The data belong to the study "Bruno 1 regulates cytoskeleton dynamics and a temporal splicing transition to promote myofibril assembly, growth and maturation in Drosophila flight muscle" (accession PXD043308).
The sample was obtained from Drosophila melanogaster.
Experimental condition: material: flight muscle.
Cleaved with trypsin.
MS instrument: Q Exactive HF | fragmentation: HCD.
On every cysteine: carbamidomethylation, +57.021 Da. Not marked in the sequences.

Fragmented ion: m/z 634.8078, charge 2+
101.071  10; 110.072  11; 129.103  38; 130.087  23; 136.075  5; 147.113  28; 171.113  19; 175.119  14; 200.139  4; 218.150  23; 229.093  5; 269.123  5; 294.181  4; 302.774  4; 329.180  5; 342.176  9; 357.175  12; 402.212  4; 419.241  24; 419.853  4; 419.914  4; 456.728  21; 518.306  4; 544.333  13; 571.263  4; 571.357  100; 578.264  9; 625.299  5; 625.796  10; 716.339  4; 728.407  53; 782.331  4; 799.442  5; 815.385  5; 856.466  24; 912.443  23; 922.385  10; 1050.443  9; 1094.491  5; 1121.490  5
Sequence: IGADPVEHDTSK, 90%
Mods: none
Species: Drosophila melanogaster
Precursor neutral mass: 1267.601 Da
Order taken from the database: A3-D4, V6-S11
Marked peaks:
immonium H	110.072
y(1)-H2O	129.103
y(1)-NH3	130.087
y(1)	147.113
b(2)	171.113
a(4)	329.180
b(4)	357.175
y(8)^2+	456.728
y(11)^2+	578.264
p-H2O^2+	625.796
y(7)	815.385
y(8)	912.443